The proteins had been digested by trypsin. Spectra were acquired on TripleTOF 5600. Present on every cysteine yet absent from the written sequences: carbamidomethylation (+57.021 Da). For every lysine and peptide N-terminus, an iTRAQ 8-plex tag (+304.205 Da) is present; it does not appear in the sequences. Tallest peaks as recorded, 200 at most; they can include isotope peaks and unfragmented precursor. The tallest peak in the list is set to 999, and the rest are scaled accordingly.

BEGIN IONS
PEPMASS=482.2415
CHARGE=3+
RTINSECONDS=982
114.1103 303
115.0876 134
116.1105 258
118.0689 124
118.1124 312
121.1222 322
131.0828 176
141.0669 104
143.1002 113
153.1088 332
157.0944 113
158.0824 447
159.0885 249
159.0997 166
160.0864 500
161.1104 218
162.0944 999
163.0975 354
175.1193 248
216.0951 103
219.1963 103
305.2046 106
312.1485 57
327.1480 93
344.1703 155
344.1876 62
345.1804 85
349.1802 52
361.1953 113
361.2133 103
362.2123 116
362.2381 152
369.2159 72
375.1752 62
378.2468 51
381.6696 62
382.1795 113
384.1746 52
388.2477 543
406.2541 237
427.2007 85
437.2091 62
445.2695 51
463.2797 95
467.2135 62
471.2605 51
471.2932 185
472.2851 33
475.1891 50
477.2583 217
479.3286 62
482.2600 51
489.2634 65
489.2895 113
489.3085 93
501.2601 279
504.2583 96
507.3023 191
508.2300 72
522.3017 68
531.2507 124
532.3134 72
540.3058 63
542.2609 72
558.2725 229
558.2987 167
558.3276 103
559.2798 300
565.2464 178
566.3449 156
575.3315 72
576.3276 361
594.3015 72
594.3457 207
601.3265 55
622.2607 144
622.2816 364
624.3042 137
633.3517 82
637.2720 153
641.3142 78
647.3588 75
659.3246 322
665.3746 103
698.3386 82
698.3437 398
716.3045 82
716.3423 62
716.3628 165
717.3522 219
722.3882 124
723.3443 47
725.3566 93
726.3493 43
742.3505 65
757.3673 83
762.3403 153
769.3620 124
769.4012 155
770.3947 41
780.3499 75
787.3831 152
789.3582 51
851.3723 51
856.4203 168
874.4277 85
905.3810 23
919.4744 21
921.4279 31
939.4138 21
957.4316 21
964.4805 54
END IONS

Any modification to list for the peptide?
Yes, this peptide carries oxidation on M9.

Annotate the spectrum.
175.1193 y1
361.1953 y2
508.2300 y3
565.2464 y4
622.2816 y5
780.3499 y7
851.3723 y8
406.2541 b1
507.3023 b2
594.3457 b3
665.3746 b4
722.3882 b5
344.1703 y2-NH3
558.2725 y5-CH4SO
659.3246 y6-CH4SO
716.3423 y7-CH4SO
762.3403 y7-H2O
381.6696 y7-H2O++
787.3831 y8-CH4SO
489.2895 b2-H2O
576.3276 b3-H2O
647.3588 b4-H2O
919.4744 b8-H2O
566.3449 a3
216.0951 internal SAG
159.0885 imm W
114.1103 reporter
116.1105 reporter
118.1124 reporter
121.1222 reporter

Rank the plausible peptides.
TTSAGTGGM(ox)WR (confidence 99%)

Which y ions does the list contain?
y1, y2, y3, y4, y5, y7 and y8.